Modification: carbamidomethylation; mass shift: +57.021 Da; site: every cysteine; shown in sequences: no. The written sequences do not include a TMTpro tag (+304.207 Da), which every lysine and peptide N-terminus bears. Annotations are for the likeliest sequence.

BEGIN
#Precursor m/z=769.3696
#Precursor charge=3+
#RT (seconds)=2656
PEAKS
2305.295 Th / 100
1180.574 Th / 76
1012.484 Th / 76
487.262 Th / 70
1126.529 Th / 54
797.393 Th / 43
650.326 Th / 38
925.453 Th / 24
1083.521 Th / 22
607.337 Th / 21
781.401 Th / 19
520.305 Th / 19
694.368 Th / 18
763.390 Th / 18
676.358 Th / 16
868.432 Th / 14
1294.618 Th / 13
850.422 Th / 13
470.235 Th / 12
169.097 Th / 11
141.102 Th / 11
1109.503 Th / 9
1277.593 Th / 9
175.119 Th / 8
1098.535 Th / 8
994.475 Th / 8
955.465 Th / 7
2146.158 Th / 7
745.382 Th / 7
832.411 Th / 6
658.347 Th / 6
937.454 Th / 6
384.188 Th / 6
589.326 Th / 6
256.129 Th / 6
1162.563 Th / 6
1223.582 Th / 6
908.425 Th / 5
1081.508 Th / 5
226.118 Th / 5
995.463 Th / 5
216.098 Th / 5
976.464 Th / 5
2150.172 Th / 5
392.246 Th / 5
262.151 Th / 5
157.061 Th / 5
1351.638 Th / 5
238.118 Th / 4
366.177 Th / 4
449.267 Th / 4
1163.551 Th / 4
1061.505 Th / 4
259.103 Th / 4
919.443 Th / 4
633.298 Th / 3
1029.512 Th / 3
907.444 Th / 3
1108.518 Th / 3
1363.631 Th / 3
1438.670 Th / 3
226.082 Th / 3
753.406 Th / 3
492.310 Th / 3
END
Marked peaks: 141.102 [internal-PA-CO], 169.097 [internal-PA], 175.119 [y1], 216.098 [internal-SQ], 226.118 [internal-PQ], 238.118 [internal-PAS-H2O], 256.129 [internal-PAS], 259.103 [internal-SGN], 262.151 [y2], 384.188 [internal-PASQ], 392.246 [b1], 449.267 [b2], 470.235 [y4-NH3], 487.262 [y4], 492.310 [a3], 520.305 [b3], 589.326 [b4-H2O], 607.337 [b4], 633.298 [y5-NH3], 650.326 [y5], 676.358 [b5-H2O], 694.368 [b5], 753.406 [a6], 763.390 [b6-H2O], 781.401 [b6], 797.393 [y6], 850.422 [b7-H2O], 868.432 [b7], 907.444 [y7-H2O], 908.425 [y7-NH3], 925.453 [y7], 937.454 [b8-H2O], 955.465 [b8], 994.475 [b9-H2O], 995.463 [y8-NH3], 1012.484 [b9], 1083.521 [y9], 1098.535 [a10], 1108.518 [b10-H2O], 1109.503 [b10-NH3], 1126.529 [b10], 1162.563 [y10-H2O], 1163.551 [y10-NH3], 1180.574 [y10], 1223.582 [b11], 1277.593 [b12-NH3], 1294.618 [b12], 1351.638 [y12], 1363.631 [b13-H2O], 1438.670 [y13]
Call: SGASSSSSGNPASQFYPQSR (confidence 99%)
PTMs: only the fixed ones
Chemical formula: C90[13C]7H149N27[15N]2O36
Bonds covered: 18 of 19
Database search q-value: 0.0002
Source protein: Kinesin-like protein (Kif3b, A0ABK0LAF7)
Position in protein: 723-742
Protein's organism: Rattus norvegicus
Neutral mass: 2305.087 Da
Order not shown by the fragments: P17-Q18

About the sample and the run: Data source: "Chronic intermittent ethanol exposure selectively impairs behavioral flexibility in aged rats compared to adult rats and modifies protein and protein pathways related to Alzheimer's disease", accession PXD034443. The material is from Rattus norvegicus. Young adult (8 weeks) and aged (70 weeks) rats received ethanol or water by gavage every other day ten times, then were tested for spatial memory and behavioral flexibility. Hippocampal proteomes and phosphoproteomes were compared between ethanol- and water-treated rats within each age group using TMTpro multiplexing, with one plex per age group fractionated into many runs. Sample conditions: material: hippocampus; time: aged (70 weeks old at start); tmt mix: ethanol gavage and water gavage rats; fraction: 22. Proteins were proteolysed with trypsin. Spectrometer: Q Exactive HF.